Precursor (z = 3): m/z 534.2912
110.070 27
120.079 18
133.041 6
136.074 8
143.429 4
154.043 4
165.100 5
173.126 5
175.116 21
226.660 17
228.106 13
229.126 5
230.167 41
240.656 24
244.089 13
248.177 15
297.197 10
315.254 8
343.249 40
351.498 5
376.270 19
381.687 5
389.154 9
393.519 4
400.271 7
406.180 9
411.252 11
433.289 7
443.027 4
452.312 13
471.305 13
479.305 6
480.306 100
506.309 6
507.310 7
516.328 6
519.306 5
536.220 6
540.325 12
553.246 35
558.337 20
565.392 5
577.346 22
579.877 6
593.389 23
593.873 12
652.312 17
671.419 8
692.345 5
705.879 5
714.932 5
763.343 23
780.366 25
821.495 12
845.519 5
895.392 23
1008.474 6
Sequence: [+229.1629]-LHLLDQVFC[+57.0215]AR
Certainty: confident
Lower-ranked matches: none found
Modified residues: a TMT 6/10/11-plex tag on the N-terminus and carbamidomethylation on C9 | Calculated mass: 1599.8758 Da | Precursor error: -15.0 ppm | Intensity explained: 67% | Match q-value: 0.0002 | Source protein: FYVE, RhoGEF and PH domain-containing protein 1 (Fgd1, P52734) | Position in protein: 391-401 | Precursor neutral mass: 1599.852 Da | Residues the ladder does not order: C9-A10
Annotated peaks:
* 110.070 = Imm-H
* 120.079 = Imm-F
* 133.041 = Imm-C(cam)
* 175.116 = y1
* 229.126 = y2-17
* 230.167 = cleaved tag
* 240.656 = b2^2+
* 244.089 = internal DQ
* 297.197 = b3^2+
* 315.254 = a1
* 343.249 = b1
* 389.154 = y3-17
* 406.180 = y3
* 411.252 = b5^2+
* 452.312 = a2
* 480.306 = b2
* 536.220 = y4-17
* 553.246 = y4
* 565.392 = a3
* 593.389 = b3
* 652.312 = y5
* 763.343 = y6-17
* 780.366 = y6
* 821.495 = b5
* 895.392 = y7
* 1008.474 = y8

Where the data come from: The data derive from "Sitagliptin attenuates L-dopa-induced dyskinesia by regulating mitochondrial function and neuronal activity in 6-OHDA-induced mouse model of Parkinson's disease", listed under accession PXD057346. Sample origin: Mus musculus. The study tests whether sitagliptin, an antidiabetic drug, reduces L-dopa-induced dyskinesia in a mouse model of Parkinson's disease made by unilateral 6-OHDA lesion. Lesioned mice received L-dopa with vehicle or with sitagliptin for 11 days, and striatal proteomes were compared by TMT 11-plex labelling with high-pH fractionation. Sample conditions: run type: fraction series; material: striatum; mixed conditions: vehicle + L-dopa and sitagliptin + L-dopa; fraction: fraction 07. Digestion enzyme: trypsin. Instrument: Orbitrap Exploris 240 (fragmentation by HCD).